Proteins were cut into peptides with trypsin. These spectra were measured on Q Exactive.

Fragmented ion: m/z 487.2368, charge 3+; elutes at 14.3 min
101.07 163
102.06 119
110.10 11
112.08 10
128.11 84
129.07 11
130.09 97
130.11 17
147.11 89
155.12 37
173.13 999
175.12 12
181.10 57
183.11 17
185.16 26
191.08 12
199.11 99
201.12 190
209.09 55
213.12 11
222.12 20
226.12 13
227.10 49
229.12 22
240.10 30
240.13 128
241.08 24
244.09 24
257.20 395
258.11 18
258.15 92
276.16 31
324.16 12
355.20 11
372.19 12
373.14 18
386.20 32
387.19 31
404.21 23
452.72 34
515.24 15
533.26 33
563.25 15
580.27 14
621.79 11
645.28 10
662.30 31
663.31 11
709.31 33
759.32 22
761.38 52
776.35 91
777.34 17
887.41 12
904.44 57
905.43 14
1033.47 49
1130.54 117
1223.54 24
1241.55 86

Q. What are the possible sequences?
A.
- TVEPEKNEEQEK 0.99

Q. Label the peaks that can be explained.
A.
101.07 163 immonium Q
102.06 119 immonium E
110.10 11 ?
112.08 10 ?
128.11 84 ?
129.07 11 ?
130.09 97 y1-17
130.11 17 ?
147.11 89 y1
155.12 37 ?
173.13 999 a2
175.12 12 ?
181.10 57 ?
183.11 17 b2-18
185.16 26 ?
191.08 12 ?
199.11 99 EP-28 internal
201.12 190 b2
209.09 55 EP-18 internal
213.12 11 ?
222.12 20 ?
226.12 13 ?
227.10 49 EP internal
229.12 22 VE internal
240.10 30 EQ-18 internal
240.13 128 ?
241.08 24 ?
244.09 24 NE internal
257.20 395 ?
258.11 18 EQ internal
258.15 92 y2-18
276.16 31 y2
324.16 12 ?
355.20 11 PEK internal
372.19 12 EKN internal
373.14 18 NEE internal
386.20 32 y3-18
387.19 31 y3-17
404.21 23 y3
452.72 34 y7^2+
515.24 15 y4-18
533.26 33 y4
563.25 15 ?
580.27 14 ?
621.79 11 y10-17^2+
645.28 10 y5-17
662.30 31 y5
663.31 11 ?
709.31 33 ?
759.32 22 y6-17
761.38 52 ?
776.35 91 y6
777.34 17 ?
887.41 12 y7-17
904.44 57 y7
905.43 14 ?
1033.47 49 y8
1130.54 117 y9
1223.54 24 ?
1241.55 86 y10-18